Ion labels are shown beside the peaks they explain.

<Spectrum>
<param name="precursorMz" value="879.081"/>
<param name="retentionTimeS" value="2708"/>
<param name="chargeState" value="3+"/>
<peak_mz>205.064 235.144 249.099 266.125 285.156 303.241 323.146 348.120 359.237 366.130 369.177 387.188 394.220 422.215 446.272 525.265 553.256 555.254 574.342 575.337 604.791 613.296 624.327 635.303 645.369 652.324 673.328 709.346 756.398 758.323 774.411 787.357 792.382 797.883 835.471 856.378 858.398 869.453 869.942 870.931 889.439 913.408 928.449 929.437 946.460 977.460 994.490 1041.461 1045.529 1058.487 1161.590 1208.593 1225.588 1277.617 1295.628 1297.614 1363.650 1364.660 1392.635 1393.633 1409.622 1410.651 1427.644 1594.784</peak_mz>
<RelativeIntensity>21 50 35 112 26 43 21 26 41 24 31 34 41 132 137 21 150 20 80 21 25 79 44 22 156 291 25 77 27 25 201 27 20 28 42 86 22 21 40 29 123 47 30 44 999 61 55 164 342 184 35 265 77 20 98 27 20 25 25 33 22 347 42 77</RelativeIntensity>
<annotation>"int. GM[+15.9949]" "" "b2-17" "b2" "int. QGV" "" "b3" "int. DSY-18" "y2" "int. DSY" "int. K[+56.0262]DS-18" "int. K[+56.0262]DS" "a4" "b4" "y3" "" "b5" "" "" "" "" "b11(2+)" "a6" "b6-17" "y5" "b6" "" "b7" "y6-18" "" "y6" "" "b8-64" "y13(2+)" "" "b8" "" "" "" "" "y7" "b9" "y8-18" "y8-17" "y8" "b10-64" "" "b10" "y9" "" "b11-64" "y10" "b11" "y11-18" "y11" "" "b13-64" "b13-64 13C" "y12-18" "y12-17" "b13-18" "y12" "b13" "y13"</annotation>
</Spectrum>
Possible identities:
  HQGVMVGM[+15.9949]GQK[+56.0262]DSYVGDEAQSK[+56.0262]R (90%)
Mods: oxidation on M8, propionylation on K11 and propionylation on K22; Formula: C109H175N33O39S2; Explained intensity: 86%; Bonds covered: 19 of 22; Precursor neutral mass: 2634.221 Da

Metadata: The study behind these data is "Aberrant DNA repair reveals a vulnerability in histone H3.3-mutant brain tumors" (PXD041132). This one is from Homo sapiens. Recorded for this sample: strain: U2OS; material: cells (histone gel bands from total extract). Proteins were digested with trypsin. Instrument: Q Exactive HF; fragmentation: HCD.